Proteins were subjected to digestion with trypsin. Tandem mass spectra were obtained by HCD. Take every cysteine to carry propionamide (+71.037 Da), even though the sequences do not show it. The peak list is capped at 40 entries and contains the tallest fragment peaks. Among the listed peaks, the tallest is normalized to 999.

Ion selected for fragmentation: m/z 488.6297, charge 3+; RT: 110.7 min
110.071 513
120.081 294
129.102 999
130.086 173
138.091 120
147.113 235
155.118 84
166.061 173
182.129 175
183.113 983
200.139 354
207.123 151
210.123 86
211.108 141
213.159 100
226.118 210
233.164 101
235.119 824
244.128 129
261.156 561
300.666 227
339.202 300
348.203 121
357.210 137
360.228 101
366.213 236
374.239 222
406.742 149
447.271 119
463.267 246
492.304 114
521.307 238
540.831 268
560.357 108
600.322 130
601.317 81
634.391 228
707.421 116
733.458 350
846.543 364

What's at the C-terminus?
Lysine, written K.

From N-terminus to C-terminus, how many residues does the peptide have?
It has 13 residues.

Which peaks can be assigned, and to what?
147.113 (y1) | 261.156 (y2) | 374.239 (y3) | 521.307 (y4) | 634.391 (y5) | 733.458 (y6) | 846.543 (y7) | 492.304 (y8++) | 540.831 (y9++) | 366.213 (b7++) | 129.102 (y1-H2O) | 130.086 (y1-NH3) | 244.128 (y2-NH3) | 357.210 (y3-NH3) | 210.123 (b2-H2O) | 211.108 (b2-NH3) | 463.267 (b5-H2O) | 600.322 (b6-H2O) | 300.666 (b6-H2O++) | 406.742 (b8-H2O++) | 200.139 (a2) | 207.123 (internal PH-CO) | 213.159 (internal LV) | 235.119 (internal PH) | 348.203 (internal PHL) | 360.228 (internal VIF) | 447.271 (internal VPHL) | 560.357 (internal PHLVI) | 707.421 (internal PHLVIF) | 110.071 (imm H) | 120.081 (imm F)

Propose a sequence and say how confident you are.
QVGVPHLVIFLNK [very high, 99%]

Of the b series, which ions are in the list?
b7.

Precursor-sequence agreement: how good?
Compared with the calculated m/z (488.6293), the error amounts to +0.9 ppm.